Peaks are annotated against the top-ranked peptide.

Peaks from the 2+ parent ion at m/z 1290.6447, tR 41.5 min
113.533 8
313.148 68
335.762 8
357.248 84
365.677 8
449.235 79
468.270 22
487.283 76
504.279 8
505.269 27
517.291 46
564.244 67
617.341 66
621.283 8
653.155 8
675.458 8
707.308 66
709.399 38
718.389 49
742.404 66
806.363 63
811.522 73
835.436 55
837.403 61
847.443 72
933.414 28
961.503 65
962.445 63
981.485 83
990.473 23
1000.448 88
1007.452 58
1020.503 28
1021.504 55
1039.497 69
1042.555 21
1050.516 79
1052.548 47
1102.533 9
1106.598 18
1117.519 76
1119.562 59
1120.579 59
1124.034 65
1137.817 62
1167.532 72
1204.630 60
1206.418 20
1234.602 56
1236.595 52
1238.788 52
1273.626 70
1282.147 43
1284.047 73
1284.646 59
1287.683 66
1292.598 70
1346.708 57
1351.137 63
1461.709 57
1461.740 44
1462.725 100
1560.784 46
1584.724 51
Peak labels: {"617.34": "y5", "718.39": "y6", "742.40": "b7", "847.44": "y7", "1007.45": "y8", "1020.50": "b9", "1039.50": "y17-NH3++", "1102.53": "b10-NH3", "1117.52": "y9-H2O", "1119.56": "b10", "1234.60": "y10", "1282.15": "precursor-NH3++", "1346.71": "b12", "1461.74": "y12", "1560.78": "y13"}
Hits:
1. ASLLTQQDYVNLVQC(cam)ETLEDLK | 90%
Modifications: carbamidomethylation on C15 | Formula: C111H182N28O40S | Calculated monoisotopic mass: 2579.2789 Da | Share of listed intensity explained: 24% | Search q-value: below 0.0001 | Protein: V-type proton ATPase subunit d 2 (Atp6v0d2, Q80SY3) | Location: 25-46 | Protein's organism: Mus musculus | Stretches of unproven order: A1-Q7, D8-Y9, N11-L12, V13-Q14, L18-K22

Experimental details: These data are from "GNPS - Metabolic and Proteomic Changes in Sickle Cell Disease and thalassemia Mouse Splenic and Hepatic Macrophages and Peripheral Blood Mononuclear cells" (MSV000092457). Sample organism: Mus musculus. Experimental condition: material: spleen macrophages; health: beta-thalassemia; genotype: Hbbth3/+ (heterozygous beta1/beta2 globin deletion). Protease for the digest: trypsin. Instrument = timsTOF Pro 2.